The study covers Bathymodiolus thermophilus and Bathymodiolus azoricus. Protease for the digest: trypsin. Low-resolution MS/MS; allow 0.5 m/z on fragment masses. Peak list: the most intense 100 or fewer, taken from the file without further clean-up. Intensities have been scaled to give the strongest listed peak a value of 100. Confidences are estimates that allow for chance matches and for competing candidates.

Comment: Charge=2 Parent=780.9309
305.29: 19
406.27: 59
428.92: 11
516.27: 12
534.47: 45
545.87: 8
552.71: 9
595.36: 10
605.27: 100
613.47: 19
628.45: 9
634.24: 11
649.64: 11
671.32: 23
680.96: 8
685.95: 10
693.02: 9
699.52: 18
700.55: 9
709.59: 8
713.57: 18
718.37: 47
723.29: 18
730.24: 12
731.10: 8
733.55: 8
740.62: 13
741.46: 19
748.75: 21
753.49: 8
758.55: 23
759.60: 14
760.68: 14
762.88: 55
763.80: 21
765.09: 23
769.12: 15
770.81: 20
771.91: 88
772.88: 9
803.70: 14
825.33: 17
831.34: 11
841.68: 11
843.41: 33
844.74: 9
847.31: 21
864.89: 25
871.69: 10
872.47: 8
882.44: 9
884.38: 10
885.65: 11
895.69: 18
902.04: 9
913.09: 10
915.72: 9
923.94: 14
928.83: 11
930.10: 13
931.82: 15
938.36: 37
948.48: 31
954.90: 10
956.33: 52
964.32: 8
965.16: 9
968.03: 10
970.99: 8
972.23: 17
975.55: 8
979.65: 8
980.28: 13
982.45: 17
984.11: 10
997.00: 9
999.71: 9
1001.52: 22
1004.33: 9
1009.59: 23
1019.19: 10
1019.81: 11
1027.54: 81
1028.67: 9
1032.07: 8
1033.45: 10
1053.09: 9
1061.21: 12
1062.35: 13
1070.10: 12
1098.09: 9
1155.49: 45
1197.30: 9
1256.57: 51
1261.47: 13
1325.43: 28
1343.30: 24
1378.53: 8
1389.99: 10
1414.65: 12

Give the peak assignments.
y3 +SAK at 305.29; y4 +T at 406.27; y5 +Q at 534.47; y6 +A at 605.27; y7 +L at 718.37; y8 +E at 847.31; y9 +T at 948.48; y12 +ELA at 1261.47; y13++ +V at 680.96; b6 at 613.47; b8 +TE at 843.41; b9 +L at 956.33; b10 +A at 1027.54; b11 +Q at 1155.49; b12 +T at 1256.57; b14 +SA at 1414.65; y5-H2O at 516.27; b6-H2O at 595.36; b8-H2O at 825.33; b10-H2O at 1009.59; prec-H2O++ at 771.91; b10 isotope at 1028.67

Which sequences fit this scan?
SLVELATELAQTSAK (99%)

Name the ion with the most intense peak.
Ion: y6. m/z: 605.27. Corresponds to the last 6 residues (AQTSAK), charge 1+.